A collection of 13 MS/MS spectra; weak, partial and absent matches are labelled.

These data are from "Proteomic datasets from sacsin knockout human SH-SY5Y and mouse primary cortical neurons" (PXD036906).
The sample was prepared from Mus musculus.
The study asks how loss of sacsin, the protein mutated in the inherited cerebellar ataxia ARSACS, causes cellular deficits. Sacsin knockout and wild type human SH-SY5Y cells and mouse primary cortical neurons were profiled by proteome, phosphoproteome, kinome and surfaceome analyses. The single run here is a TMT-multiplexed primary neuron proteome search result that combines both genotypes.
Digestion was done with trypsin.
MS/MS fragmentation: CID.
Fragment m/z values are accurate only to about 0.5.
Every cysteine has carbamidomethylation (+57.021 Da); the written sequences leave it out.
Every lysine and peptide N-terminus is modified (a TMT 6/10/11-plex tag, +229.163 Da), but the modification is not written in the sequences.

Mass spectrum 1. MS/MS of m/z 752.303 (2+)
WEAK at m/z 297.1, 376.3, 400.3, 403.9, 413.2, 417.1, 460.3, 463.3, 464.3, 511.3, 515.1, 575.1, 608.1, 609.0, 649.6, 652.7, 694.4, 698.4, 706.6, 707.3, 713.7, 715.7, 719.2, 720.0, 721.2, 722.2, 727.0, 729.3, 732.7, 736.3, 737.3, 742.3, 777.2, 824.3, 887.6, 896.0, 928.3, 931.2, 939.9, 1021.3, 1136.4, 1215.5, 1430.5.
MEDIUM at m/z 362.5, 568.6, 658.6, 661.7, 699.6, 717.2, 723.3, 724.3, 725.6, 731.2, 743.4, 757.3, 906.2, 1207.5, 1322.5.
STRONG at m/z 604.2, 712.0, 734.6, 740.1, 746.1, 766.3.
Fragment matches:
297.1	y2+
460.3	b2+
575.1	b3+
777.2	b5+
906.2	b6+
1021.3	b7+
1136.4	b8+
1207.5	b9+
1322.5	b10+
824.3	y7-H2O+
743.4	precursor-H2O++
First choice: VMDSDEDDADY
Confidence in the match: 90%
Competing matches: none found
Modifications: only the fixed ones
Monoisotopic mass: 1502.5922 Da
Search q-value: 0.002
Source protein: Programmed cell death protein 5 (Pdcd5, P56812)
Residues: 116-126

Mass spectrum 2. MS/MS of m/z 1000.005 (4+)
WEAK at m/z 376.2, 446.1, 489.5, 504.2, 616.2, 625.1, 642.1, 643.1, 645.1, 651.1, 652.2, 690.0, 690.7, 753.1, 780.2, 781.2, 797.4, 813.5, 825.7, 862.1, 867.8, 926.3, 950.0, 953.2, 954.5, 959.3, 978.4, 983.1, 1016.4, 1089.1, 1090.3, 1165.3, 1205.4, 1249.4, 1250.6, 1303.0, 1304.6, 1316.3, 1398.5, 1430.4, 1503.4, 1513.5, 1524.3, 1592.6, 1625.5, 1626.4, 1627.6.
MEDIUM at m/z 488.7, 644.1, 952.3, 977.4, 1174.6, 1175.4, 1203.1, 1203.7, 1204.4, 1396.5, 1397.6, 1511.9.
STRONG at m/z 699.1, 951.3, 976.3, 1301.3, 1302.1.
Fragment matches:
376.2	y1+
504.2	y2+
651.1	y3+
780.2	y4+
976.3	y6+
488.7	y6++
1204.4	y8+
1174.6	y17++
1203.1	y18++
1301.3	y20++
644.1	b3+
951.3	b6+
1249.4	b9+
1396.5	b10+
699.1	b10++
1592.6	b12+
1397.6	b22++
959.3	y6-NH3+
616.2	a3+
645.1	b3+ iso1
952.3	b6+ iso1
977.4	y6+ iso1
1205.4	y8+ iso1
1250.6	b9+ iso1
First choice: NNWPPLPSNFPVGPCFYQDFSVDIPVEFQK
Confidence in the match: 90%
Competing matches: none found
Modifications: only the fixed ones
Monoisotopic mass: 3995.9962 Da
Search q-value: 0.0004
Source protein: Secretory carrier-associated membrane protein 1 (Scamp1, Q8K021)
Residues: 118-147

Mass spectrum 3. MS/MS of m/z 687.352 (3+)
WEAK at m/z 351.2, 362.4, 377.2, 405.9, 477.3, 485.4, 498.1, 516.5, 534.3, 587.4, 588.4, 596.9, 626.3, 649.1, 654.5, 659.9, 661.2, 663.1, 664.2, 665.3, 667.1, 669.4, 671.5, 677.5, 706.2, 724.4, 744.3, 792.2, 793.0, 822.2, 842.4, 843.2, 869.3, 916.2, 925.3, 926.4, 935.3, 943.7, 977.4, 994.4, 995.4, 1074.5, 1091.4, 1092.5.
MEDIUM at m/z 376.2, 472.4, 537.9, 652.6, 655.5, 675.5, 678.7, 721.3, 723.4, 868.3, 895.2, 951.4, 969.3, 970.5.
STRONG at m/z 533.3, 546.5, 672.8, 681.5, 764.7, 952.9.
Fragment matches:
626.3	y5+
723.4	y6+
362.4	y6++
994.4	y9+
1091.4	y10+
546.5	y10++
596.9	y11++
764.7	y14++
533.3	b3+
664.2	b4+
721.3	b5+
868.3	b6+
969.3	b7+
669.4	b11++
895.2	b15++
943.7	b16++
951.4	b7-H2O+
681.5	precursor-H2O+++
534.3	b3+ iso1
724.4	y6+ iso1
869.3	b6+ iso1
970.5	b7+ iso1
First choice: STDMGFTPPSSPPTRPR
Confidence in the match: 99%
Competing matches: none found
Modifications: only the fixed ones
Monoisotopic mass: 2059.0360 Da
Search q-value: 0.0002
Source protein: Kinesin-like protein KIF21B (Kif21b, Q9QXL1)
Residues: 1233-1249

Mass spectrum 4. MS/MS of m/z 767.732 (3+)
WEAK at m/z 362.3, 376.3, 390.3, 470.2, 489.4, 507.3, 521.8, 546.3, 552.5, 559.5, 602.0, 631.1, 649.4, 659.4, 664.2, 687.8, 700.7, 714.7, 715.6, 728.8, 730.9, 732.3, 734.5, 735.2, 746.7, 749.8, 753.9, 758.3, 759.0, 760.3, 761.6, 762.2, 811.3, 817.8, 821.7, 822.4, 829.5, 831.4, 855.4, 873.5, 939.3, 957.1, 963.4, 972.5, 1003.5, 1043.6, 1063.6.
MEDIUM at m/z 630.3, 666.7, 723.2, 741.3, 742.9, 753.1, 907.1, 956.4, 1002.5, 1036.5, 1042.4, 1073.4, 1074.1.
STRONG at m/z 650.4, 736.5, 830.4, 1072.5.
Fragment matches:
376.3	y1+
507.3	y2+
830.4	y4+
1042.4	y6+
650.4	y8++
907.1	y13++
956.4	y14++
390.3	b1+
546.3	b3+
659.4	b4+
760.3	b5+
873.5	b6+
1002.5	b7+
630.3	b9++
736.5	b11++
855.4	b6-H2O+
831.4	y4+ iso1
1003.5	b7+ iso1
First choice: CVGITIETRPDYCMK
Confidence in the match: 99%
Competing matches: none found
Modifications: only the fixed ones
Monoisotopic mass: 2300.1733 Da
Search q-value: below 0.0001
Source protein: Elongator complex protein 3 (Elp3, Q9CZX0)
Residues: 215-229

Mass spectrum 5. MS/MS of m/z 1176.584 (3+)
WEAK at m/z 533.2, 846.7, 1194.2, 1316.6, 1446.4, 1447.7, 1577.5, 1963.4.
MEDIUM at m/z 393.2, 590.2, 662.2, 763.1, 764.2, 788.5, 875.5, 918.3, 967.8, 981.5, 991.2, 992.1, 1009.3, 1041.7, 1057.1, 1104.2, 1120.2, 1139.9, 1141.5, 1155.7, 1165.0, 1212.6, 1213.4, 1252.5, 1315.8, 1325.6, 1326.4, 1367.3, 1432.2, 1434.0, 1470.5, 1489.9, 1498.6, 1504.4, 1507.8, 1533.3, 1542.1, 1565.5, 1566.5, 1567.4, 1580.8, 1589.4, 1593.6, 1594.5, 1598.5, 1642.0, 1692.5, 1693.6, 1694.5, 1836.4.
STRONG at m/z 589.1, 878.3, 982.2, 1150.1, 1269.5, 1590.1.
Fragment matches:
533.2	y5+
662.2	y6+
763.1	y7+
878.3	y8+
991.2	y9+
1104.2	y10+
1565.5	y14+
918.3	y17++
967.8	y18++
1041.7	y19++
1120.2	y21++
1470.5	y27++
393.2	b1+
589.1	b3+
1446.4	b11+
1593.6	b12+
1692.5	b13+
982.2	b16++
1212.6	b20++
1269.5	b21++
1325.6	b22++
1434.0	b24++
1498.6	b25++
1542.1	b26++
1598.5	b27++
1642.0	b28++
590.2	b3+ iso1
764.2	y7+ iso1
992.1	y9+ iso1
1566.5	y14+ iso1
1594.5	b12+ iso1
1693.6	b13+ iso1
First choice: YPVPEESQEGTFVGNVAQDFLLDTESLSAR
Confidence in the match: 90%
Competing matches: none found
Modifications: only the fixed ones
Monoisotopic mass: 3526.7307 Da
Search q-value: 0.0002
Source protein: Protocadherin gamma C4 (Pcdhgc4, Q91XX0)
Residues: 36-65

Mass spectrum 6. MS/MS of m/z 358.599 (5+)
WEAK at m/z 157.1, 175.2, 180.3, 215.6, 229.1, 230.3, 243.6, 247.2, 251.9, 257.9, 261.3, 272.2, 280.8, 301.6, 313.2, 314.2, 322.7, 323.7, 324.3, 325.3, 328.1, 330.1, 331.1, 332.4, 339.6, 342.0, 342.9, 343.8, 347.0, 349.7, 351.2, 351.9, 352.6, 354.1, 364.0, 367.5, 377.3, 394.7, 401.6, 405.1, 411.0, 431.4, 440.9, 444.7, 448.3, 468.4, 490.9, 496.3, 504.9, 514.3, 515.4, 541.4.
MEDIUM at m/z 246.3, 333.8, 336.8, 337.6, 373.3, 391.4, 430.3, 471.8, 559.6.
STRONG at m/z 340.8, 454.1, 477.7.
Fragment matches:
175.2	y1+
246.3	y2+
430.3	y4+
336.8	y6++
504.9	y9++
391.4	b4++
490.9	b6++
373.3	b7+++
454.1	b9+++
471.8	y12-H2O+++ or b10-H2O+++
477.7	y12+++ or b10+++
559.6	b7++ or y5+
431.4	y4+ iso1
First choice: EREHQAHLEALAR
Confidence in the match: 99%
Competing matches: none found
Modifications: only the fixed ones
Monoisotopic mass: 1787.9594 Da
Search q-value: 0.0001
Source protein: Coiled-coil domain-containing protein 177 (Ccdc177, Q3UHB8)
Residues: 577-589

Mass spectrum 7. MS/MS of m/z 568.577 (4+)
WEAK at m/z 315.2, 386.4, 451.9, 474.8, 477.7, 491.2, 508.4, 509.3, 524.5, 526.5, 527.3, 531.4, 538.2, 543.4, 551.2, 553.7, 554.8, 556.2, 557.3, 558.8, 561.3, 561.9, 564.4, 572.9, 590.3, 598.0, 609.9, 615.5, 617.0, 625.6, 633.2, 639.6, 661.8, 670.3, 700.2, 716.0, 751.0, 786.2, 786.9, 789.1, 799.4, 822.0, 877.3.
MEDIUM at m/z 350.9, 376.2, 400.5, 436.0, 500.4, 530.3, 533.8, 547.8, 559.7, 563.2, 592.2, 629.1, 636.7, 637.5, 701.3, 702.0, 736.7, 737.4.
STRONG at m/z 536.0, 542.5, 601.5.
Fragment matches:
376.2	y1+
508.4	y6++
601.5	y8++
636.7	y9++
701.3	y10++
737.4	y11++
786.9	y12++
822.0	y13++
530.3	b2+
700.2	b4+
350.9	b4++
799.4	b5+
400.5	b5++
436.0	b6++
500.4	b7++
536.0	b8++
629.1	b10++
531.4	b2+ iso1
First choice: YHVAVAEAGELREQLK
Confidence in the match: 99%
Competing matches: none found
Modifications: only the fixed ones
Monoisotopic mass: 2270.2789 Da
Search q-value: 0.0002
Source protein: Protein bicaudal D homolog 2 (Bicd2, Q921C5)
Residues: 441-456

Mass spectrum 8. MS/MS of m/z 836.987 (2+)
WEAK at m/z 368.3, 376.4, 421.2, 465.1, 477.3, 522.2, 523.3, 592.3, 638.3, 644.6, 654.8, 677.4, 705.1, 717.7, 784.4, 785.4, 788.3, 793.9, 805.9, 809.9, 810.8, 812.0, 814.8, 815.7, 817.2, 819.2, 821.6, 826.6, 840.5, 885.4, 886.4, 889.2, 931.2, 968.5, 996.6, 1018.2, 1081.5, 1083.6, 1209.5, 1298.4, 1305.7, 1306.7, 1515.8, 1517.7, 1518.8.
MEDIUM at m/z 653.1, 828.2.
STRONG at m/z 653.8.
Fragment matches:
376.4	y1+
996.6	b6+
1083.6	b7+
828.2	precursor-H2O++
First choice: TNFLQYSITK
Confidence in the match: 90%
Competing matches: none found
Modifications: only the fixed ones
Monoisotopic mass: 1671.9602 Da
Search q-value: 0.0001
Source protein: Transcription termination factor 4, mitochondrial (Mterf4, Q8BVN4)
Residues: 251-260

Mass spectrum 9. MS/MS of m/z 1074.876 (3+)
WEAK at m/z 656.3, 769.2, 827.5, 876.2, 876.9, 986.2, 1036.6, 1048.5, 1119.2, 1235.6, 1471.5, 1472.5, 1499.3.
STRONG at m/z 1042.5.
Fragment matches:
1235.6	y19++
876.9	b11++
656.3	b2-H3PO4+
827.5	b11-H3PO4++
1042.5	precursor-H3PO4+++
First choice: KS(ph)PSEARQDVDLCLVSSCEFK
Confidence in the match: 55%
Competing matches: KSPS(ph)EARQDVDLCLVSSCEFK, probability 5%

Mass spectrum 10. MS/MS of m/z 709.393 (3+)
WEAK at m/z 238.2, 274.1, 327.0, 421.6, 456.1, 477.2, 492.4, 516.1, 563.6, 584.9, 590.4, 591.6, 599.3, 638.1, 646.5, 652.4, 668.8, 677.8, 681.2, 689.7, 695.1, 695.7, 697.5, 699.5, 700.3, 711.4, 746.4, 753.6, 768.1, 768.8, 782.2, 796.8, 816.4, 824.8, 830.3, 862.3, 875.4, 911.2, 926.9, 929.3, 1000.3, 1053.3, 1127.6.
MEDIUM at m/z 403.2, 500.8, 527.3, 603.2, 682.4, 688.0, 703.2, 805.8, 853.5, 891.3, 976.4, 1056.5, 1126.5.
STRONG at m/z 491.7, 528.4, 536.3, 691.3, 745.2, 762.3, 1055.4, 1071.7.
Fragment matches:
274.1	y2+
403.2	y3+
516.1	y4+
603.2	y5+
830.3	y7+
1055.4	y9+
528.4	y9++
1126.5	y10+
563.6	y10++
599.3	y11++
691.3	y13++
745.2	b5+
929.3	b7+
1000.3	b8+
500.8	b8++
1071.7	b9+
536.3	b9++
584.9	b10++
762.3	b13++
805.8	b14++
926.9	b16++
976.4	b17++
682.4	y13-H2O++
527.3	b9-H2O++
853.5	b15-H2O++
746.4	b5+ iso1
1056.5	y9+ iso1
1127.6	y10+ iso1
First choice: TLSDVPSAAPQNLSLEVR
Confidence in the match: 99%
Competing matches: none found
Modifications: only the fixed ones
Monoisotopic mass: 2125.1582 Da
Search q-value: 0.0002
Source protein: Neogenin (Neo1, P97798)
Residues: 659-676

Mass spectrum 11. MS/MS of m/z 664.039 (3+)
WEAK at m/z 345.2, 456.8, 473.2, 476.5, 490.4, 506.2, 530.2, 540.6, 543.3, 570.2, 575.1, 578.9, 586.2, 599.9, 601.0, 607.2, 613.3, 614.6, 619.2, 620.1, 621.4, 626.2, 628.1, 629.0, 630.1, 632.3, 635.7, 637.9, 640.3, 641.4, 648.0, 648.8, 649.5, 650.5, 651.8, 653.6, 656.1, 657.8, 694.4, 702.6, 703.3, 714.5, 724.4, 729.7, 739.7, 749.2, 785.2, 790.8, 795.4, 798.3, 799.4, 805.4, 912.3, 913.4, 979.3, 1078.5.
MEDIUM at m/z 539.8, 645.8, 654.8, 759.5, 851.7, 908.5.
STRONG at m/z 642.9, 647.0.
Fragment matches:
345.2	y3+
473.2	y4+
586.2	y5+
912.3	y7+
456.8	y7++
506.2	y8++
979.3	b6+
1078.5	b7+
539.8	b7++
621.4	b8++
759.5	b10++
851.7	b12++
908.5	b13++
913.4	y7+ iso1
First choice: LFFDNLVYYIQGIR
Confidence in the match: 90%
Competing matches: none found
Modifications: only the fixed ones
Monoisotopic mass: 1989.0927 Da
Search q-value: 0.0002
Source protein: Ubiquitin carboxyl-terminal hydrolase 34 (Usp34, Q6ZQ93)
Residues: 993-1006

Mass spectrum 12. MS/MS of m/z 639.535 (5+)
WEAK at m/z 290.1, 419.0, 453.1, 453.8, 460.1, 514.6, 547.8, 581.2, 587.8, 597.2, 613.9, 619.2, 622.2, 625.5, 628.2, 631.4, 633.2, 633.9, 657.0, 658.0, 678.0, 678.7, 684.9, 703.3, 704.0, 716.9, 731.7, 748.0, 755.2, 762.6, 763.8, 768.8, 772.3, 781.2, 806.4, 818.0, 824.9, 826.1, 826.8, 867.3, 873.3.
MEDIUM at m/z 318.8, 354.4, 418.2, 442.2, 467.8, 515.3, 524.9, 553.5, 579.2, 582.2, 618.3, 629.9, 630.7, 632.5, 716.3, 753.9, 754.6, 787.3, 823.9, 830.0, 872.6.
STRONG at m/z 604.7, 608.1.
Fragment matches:
553.5	y11+++
787.3	y17+++
872.6	y20+++
442.2	b2+
579.2	b3+
318.8	b4++
354.4	b5++
418.2	b6++
467.8	b7++
524.9	b8++
768.8	b12++
826.8	b13++
618.3	b4-H2O+
619.2	b4-H2O+ iso1
First choice: LVHGAQVNLDMEDHQDQEYIKPR
Confidence in the match: 99%
Competing matches: none found
Modifications: only the fixed ones
Monoisotopic mass: 3192.6392 Da
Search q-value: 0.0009
Source protein: UBX domain-containing protein 2B (Ubxn2b, Q0KL01)
Residues: 187-209

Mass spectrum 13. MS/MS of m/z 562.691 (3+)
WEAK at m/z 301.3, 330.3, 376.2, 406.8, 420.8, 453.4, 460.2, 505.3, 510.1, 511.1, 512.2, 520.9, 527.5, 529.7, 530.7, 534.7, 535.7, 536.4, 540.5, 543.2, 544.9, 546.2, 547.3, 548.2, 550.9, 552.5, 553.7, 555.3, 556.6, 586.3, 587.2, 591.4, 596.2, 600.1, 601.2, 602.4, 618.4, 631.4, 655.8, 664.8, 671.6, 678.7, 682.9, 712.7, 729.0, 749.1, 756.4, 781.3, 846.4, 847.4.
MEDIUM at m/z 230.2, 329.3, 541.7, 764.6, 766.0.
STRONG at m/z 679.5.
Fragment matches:
376.2	y1+
505.3	y2+
846.4	y5+
679.5	y8++
329.3	b1+
420.8	b4++
591.4	b7++
655.8	b8++
301.3	a1+
847.4	y5+ iso1
First choice: VPGKPMIEK
Confidence in the match: 99%
Competing matches: none found
Modifications: only the fixed ones
Monoisotopic mass: 1685.0518 Da
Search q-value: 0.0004
Source protein: Transport and Golgi organization protein 1 homolog (Mia3, Q8BI84)
Residues: 344-352